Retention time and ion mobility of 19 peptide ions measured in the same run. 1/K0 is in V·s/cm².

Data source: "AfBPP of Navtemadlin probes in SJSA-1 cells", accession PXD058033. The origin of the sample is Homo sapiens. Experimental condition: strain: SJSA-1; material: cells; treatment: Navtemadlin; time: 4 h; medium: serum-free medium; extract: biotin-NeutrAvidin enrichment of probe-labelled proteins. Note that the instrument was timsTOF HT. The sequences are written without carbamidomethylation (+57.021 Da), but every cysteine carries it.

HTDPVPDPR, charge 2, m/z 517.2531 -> 1/K0 0.890, RT 4.2 min
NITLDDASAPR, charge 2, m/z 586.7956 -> 1/K0 0.925, RT 7.8 min
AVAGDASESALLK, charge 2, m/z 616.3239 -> 1/K0 0.989, RT 8.1 min
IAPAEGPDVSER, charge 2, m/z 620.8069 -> 1/K0 0.930, RT 5.6 min
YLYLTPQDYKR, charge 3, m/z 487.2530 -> 1/K0 0.863, RT 9.5 min
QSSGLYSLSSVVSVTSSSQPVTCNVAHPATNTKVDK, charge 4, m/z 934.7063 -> 1/K0 1.122, RT 14.2 min
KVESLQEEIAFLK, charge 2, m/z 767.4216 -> 1/K0 1.097, RT 15.1 min
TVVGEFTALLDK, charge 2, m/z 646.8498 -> 1/K0 0.970, RT 19.2 min
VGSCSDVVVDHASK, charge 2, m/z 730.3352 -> 1/K0 1.002, RT 4.6 min
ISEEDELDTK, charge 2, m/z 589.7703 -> 1/K0 0.923, RT 5.7 min
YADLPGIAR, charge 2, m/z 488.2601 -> 1/K0 0.881, RT 9.5 min
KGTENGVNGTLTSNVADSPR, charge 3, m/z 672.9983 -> 1/K0 0.920, RT 6.9 min
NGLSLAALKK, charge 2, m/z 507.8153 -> 1/K0 0.906, RT 8.3 min
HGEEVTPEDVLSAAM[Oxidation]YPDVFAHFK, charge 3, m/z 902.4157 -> 1/K0 1.122, RT 19.0 min
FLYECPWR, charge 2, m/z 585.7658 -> 1/K0 0.923, RT 13.5 min
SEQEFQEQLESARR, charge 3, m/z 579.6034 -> 1/K0 0.878, RT 7.9 min
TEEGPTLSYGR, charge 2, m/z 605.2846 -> 1/K0 0.934, RT 7.1 min
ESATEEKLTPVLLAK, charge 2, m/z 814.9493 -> 1/K0 1.132, RT 9.7 min
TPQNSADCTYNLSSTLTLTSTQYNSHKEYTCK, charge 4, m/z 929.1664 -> 1/K0 1.118, RT 12.3 min